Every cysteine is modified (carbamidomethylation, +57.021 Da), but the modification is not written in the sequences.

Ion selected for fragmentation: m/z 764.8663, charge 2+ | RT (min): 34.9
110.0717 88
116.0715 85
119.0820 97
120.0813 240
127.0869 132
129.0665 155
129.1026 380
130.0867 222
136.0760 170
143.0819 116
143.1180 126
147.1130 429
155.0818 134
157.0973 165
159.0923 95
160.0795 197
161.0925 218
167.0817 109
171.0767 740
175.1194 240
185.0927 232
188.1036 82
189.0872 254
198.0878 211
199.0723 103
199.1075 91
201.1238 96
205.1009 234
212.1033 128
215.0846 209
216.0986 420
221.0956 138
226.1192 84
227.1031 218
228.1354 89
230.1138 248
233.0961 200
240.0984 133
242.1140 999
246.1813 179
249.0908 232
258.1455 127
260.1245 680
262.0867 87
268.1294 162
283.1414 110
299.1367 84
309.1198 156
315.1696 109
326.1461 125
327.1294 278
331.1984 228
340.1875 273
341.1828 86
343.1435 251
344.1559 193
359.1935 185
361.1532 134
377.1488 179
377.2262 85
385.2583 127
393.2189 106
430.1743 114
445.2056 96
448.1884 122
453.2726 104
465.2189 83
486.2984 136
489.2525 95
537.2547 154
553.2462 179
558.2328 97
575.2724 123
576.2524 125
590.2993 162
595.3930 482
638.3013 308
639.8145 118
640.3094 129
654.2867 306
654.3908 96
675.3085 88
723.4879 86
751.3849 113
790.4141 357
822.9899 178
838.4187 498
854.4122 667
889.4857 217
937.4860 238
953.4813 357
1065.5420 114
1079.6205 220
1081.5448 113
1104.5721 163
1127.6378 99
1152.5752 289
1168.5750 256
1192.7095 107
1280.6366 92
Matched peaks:
147.1130	y1
246.1813	y2
393.2189	y3
553.2462	y4
654.2867	y5
854.4122	y7
953.4813	y8
1081.5448	y9
1168.5750	y10
233.0961	b2
361.1532	b3
448.1884	b4
576.2524	b5
675.3085	b6
129.1026	y1-H2O
130.0867	y1-NH3
489.2525	y4-CH4SO
590.2993	y5-CH4SO
790.4141	y7-CH4SO
889.4857	y8-CH4SO
1104.5721	y10-CH4SO
639.8145	y11-H2O²⁺
640.3094	y11-NH3²⁺
215.0846	b2-H2O
343.1435	b3-H2O
430.1743	b4-H2O
558.2328	b5-H2O
205.1009	a2
315.1696	internal-SQV
326.1461	internal-QSQ-H2O
344.1559	internal-QSQ
445.2056	internal-TQSQ
Sequences that fit:
1. MTQSQVSITCM[Oxidation]VK (prob. 99%)
PTMs: oxidation on M11
Precursor error: +5.6 ppm
Explained intensity: 33%
Cleavages seen: 10 of 12
Measured neutral mass: 1527.718 Da
Residues the ladder does not order: M1-T2, S7-I8

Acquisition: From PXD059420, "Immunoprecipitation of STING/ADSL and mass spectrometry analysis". The biological material was derived from Homo sapiens. Sample conditions: strain: BT-549; material: cells; genotype: Flag-STING expression; treatment: anti-Flag immunoprecipitation. Digestion enzyme: trypsin. The instrument was LTQ Orbitrap Elite, and the fragmentation method was HCD.